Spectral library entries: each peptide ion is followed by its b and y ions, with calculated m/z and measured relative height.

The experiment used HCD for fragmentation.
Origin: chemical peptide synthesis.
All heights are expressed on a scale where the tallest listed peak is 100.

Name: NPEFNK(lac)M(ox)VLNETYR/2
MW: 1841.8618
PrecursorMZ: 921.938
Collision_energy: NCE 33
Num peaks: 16
175.119 100 y1
212.103 71 b2
338.182 11 y2
341.146 45 b3
439.230 26 y3
488.214 12 b4
568.273 19 y4
682.315 52 y5
795.400 83 y6
864.917 16 y13 2+
894.468 69 y7
1041.503 37 y8
1048.477 9 b8
1241.620 27 y9
1355.662 37 y10
1502.731 30 y11

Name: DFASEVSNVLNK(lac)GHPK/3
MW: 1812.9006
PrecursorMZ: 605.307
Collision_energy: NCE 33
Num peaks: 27
147.113 8 y1
191.116 3 y3 2+
244.166 53 y2
263.103 92 b2
334.140 17 b3
376.706 2 y6 2+
381.224 7 y3
421.172 3 b4
433.248 3 y7 2+
438.246 21 y4
482.782 3 y8 2+
539.804 5 y9 2+
550.214 2 b5
583.320 17 y10 2+
632.854 12 y11 2+
638.362 19 y5
649.283 2 b6
697.375 5 y12 2+
740.891 16 y13 2+
752.405 61 y6
776.410 18 y14 2+
865.489 100 y7
964.557 27 y8
1078.600 26 y9
1165.632 62 y10
1264.701 10 y11
1393.743 2 y12

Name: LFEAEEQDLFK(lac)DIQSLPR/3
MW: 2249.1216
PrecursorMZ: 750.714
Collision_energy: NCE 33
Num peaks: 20
175.119 22 y1
261.160 19 b2
272.172 71 y2
385.256 14 y3
390.202 13 b3
461.239 8 b4
472.288 57 y4
590.282 7 b5
600.346 73 y5
713.430 48 y6
719.325 8 b6
828.457 100 y7
847.383 3 b7
962.410 30 b8
1028.573 60 y8
1075.494 12 b9
1175.642 37 y9
1222.563 10 b10
1288.726 9 y10
1403.753 7 y11